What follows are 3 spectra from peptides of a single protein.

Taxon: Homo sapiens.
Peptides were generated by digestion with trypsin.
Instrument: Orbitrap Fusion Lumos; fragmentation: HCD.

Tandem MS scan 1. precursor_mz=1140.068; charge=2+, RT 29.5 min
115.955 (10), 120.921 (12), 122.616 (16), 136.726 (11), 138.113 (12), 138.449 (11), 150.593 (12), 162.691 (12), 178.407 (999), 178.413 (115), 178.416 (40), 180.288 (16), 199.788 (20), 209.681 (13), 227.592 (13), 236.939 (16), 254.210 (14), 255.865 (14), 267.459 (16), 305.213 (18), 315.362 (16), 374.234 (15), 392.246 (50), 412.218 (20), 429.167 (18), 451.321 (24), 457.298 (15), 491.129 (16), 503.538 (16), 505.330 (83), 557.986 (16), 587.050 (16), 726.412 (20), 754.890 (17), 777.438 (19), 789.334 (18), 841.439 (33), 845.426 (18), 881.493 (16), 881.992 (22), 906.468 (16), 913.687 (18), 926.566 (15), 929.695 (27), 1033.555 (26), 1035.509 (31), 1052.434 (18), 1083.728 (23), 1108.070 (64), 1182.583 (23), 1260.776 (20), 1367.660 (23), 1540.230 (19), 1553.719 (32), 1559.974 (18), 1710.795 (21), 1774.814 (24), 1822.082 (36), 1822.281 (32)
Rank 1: [+304.2071]-SLPSGC[+57.0215]EFGQADM[+15.9949]QK[+304.2071]
Confidence: very high
Fragment assignments:
* 305.213 = cleaved tag
* 392.246 = b1
* 451.321 = y1
* 505.330 = b2
* 726.412 = y3
* 777.438 = y4-CH4SO
* 841.439 = y4
* 906.468 = b6
* 1033.555 = y7-CH4SO
* 1035.509 = b7
* 1108.070 = precursor-CH4SO(2+)
* 1182.583 = b8
* 1367.660 = b10
* 1553.719 = b12
* 1774.814 = y13

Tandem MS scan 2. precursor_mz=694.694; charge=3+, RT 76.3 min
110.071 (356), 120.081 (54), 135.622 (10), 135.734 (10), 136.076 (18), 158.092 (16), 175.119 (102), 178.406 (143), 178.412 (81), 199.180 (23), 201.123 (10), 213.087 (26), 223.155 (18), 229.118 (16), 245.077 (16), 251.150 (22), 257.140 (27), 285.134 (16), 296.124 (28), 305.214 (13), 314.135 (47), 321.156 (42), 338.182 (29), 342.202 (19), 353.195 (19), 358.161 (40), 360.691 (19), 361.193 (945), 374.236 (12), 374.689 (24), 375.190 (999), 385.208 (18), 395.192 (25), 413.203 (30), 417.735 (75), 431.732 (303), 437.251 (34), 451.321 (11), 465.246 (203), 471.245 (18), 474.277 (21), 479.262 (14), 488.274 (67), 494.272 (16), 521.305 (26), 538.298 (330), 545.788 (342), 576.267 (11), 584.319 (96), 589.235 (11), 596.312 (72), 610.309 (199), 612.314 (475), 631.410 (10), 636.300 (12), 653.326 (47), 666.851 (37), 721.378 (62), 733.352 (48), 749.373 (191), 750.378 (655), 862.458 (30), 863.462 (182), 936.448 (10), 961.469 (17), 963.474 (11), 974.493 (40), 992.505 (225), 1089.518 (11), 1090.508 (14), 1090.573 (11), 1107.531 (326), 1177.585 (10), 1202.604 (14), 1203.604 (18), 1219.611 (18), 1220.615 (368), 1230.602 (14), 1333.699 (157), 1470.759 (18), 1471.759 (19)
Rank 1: [+304.2071]-C[+57.0215]FHLLDELPDTVYR
Confidence: very high
Fragment assignments:
* 110.071 = immonium H
* 120.081 = immonium F
* 136.076 = immonium Y
* 158.092 = y1-NH3
* 175.119 = y1
* 201.123 = internal-TV
* 213.087 = internal-PD
* 223.155 = internal-HL-CO
* 229.118 = internal-LD
* 245.077 = internal-DE
* 251.150 = internal-HL
* 257.140 = internal-FH-CO
* 285.134 = internal-FH
* 296.124 = internal-PDT-H2O
* 305.214 = cleaved tag
* 314.135 = internal-PDT
* 321.156 = y2-NH3
* 338.182 = y2
* 342.202 = internal-LLD
* 358.161 = internal-LDE
* 375.190 = b3(2+)
* 413.203 = internal-PDTV
* 431.732 = b4(2+)
* 437.251 = y3
* 465.246 = b1
* 471.245 = internal-LLDE
* 479.262 = internal-HLLD
* 488.274 = b5(2+)
* 538.298 = y4
* 545.788 = b6(2+)
* 576.267 = internal-PDTVY
* 584.319 = a2
* 610.309 = b7(2+)
* 612.314 = b2
* 636.300 = y5-NH3
* 653.326 = y5
* 666.851 = b8(2+)
* 721.378 = a3
* 733.352 = y6-NH3
* 749.373 = b3
* 750.378 = y6
* 862.458 = b4
* 863.462 = y7
* 974.493 = y8-H2O
* 992.505 = y8
* 1089.518 = y9-H2O
* 1090.508 = y9-NH3
* 1090.573 = b6
* 1107.531 = y9
* 1202.604 = y10-H2O
* 1203.604 = y10-H2O M+1
* 1219.611 = b7
* 1220.615 = y10
* 1333.699 = y11
* 1470.759 = y12
* 1471.759 = y12 M+1

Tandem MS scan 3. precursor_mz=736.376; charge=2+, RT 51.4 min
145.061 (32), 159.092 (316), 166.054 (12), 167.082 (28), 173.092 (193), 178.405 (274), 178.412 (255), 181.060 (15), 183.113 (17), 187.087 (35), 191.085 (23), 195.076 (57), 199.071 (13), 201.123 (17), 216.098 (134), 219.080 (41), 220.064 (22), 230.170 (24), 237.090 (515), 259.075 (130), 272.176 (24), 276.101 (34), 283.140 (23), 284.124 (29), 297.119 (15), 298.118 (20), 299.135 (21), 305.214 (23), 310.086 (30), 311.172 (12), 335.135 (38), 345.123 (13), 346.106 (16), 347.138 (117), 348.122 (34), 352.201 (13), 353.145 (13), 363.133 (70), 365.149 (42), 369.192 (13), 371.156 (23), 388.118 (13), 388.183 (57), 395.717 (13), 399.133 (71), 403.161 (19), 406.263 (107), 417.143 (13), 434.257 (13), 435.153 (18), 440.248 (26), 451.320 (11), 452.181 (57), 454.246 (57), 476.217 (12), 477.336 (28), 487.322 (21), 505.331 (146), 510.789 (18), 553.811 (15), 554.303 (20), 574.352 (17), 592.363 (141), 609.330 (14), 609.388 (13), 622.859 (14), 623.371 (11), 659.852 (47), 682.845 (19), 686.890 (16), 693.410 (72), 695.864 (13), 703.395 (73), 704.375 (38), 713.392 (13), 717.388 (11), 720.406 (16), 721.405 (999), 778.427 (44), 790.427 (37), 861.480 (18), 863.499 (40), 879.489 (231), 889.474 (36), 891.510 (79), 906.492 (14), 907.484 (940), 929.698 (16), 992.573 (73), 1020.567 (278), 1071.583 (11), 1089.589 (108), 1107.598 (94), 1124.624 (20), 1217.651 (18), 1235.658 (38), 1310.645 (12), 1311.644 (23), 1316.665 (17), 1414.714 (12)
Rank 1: [+304.2071]-TVSEWISQM[+15.9949]A
Confidence: very high
Fragment assignments:
* 159.092 = immonium W
* 173.092 = y2-CH4SO
* 183.113 = internal-IS-H2O
* 201.123 = internal-IS
* 216.098 = internal-SQ
* 219.080 = y2-H2O
* 237.090 = y2
* 276.101 = internal-QM[+15.9949]
* 305.214 = cleaved tag
* 345.123 = internal-SQM[+15.9949]-H2O
* 347.138 = y3-H2O
* 348.122 = y3-NH3
* 363.133 = internal-SQM[+15.9949]
* 365.149 = y3
* 388.183 = y4-CH4SO
* 403.161 = internal-SEW
* 406.263 = b1
* 435.153 = y4-NH3
* 452.181 = y4
* 476.217 = internal-ISQM[+15.9949]
* 477.336 = a2
* 487.322 = b2-H2O
* 505.331 = b2
* 574.352 = b3-H2O
* 592.363 = b3
* 693.410 = a4
* 703.395 = b4-H2O
* 704.375 = precursor-CH4SO(2+)
* 721.405 = b4
* 879.489 = a5
* 889.474 = b5-H2O
* 907.484 = b5
* 992.573 = a6
* 1020.567 = b6
* 1089.589 = b7-H2O
* 1107.598 = b7
* 1217.651 = b8-H2O
* 1235.658 = b8

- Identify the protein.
  E3 ubiquitin-protein ligase HUWE1 (HUWE1, Q7Z6Z7).